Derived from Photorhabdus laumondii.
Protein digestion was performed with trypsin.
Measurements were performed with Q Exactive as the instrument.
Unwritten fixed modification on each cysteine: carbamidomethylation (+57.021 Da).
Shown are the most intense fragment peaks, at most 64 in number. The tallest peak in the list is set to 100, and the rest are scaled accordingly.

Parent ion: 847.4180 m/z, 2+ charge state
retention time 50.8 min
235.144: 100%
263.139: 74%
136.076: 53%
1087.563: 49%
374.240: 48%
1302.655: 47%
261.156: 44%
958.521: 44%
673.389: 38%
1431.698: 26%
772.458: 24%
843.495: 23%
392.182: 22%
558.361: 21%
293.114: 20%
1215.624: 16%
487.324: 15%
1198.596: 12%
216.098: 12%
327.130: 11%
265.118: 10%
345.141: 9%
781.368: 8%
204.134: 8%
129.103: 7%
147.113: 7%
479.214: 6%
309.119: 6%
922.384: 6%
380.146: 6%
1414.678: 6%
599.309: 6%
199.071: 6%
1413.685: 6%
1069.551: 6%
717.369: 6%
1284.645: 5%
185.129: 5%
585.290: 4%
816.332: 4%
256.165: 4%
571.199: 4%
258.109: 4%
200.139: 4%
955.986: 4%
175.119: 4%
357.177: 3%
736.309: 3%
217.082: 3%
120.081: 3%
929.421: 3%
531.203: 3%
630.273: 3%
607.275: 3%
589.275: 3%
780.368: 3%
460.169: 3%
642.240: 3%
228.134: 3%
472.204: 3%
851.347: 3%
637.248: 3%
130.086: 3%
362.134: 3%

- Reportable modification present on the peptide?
  No, none.

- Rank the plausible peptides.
  VYESQEDAVDAILGGK (99%)

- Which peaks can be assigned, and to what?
  147.113 → y1 +K
204.134 → y2 +G
261.156 → y3 +G
374.240 → y4 +L
487.324 → y5 +I
558.361 → y6 +A
673.389 → y7 +D
772.458 → y8 +V
843.495 → y9 +A
958.521 → y10 +D
1087.563 → y11 +E
1215.624 → y12 +Q
1302.655 → y13 +S
1431.698 → y14 +E
263.139 → b2 +VY
392.182 → b3 +E
479.214 → b4 +S
607.275 → b5 +Q
736.309 → b6 +E
851.347 → b7 +D
922.384 → b8 +A
129.103 → y1-H2O
130.086 → y1-NH3
1069.551 → y11-H2O
1198.596 → y12-NH3
599.309 → y12-H2O++
1284.645 → y13-H2O
1413.685 → y14-H2O
1414.678 → y14-NH3
235.144 → a2
185.129 → int. AI
199.071 → int. ES-H2O
216.098 → int. SQ
217.082 → int. ES
228.134 → int. LGG
258.109 → int. QE
265.118 → int. YE-CO
293.114 → int. YE
327.130 → int. ESQ-H2O
345.141 → int. ESQ
357.177 → int. AVDA
362.134 → int. YES-H2O
380.146 → int. YES
460.169 → int. SQED
136.076 → Imm-Y

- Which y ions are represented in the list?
  y1, y2, y3, y4, y5, y6, y7, y8, y9, y10, y11, y12, y13 and y14.

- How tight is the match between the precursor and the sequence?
  Expected m/z 847.4176; deviation +0.5 ppm.

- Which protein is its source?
  Dihydroxy-acid dehydratase (ilvD, Q7MYJ5), residues 454 to 469.

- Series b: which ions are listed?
  b2, b3, b4, b5, b6, b7 and b8.